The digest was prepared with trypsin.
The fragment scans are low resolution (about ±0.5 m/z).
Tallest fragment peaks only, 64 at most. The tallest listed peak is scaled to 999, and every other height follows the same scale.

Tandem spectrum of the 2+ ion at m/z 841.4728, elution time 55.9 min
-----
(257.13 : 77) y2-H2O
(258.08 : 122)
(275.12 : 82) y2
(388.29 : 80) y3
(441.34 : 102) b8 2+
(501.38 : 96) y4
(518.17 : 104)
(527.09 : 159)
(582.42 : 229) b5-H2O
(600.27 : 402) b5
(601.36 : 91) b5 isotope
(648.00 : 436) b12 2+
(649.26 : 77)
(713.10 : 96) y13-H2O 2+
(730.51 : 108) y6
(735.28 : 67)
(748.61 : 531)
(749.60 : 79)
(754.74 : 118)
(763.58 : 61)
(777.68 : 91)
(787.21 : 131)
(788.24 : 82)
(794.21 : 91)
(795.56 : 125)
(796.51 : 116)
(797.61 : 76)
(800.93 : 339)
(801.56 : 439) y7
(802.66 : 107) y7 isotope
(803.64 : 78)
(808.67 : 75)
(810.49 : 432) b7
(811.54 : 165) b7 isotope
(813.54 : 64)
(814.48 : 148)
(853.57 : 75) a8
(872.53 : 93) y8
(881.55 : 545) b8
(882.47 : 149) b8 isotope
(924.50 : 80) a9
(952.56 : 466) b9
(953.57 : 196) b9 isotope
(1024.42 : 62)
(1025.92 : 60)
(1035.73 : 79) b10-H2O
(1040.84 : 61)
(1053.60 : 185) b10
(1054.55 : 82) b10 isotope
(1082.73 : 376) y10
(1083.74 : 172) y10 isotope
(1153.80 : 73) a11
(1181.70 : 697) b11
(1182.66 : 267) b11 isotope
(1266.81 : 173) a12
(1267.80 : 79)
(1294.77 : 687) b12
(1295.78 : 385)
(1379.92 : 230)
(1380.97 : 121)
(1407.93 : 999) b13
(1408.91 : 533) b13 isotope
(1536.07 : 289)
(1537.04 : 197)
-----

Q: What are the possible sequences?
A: [-17.0265]-QQFGRPLAATQLIQK
Estimated confidence: 0.99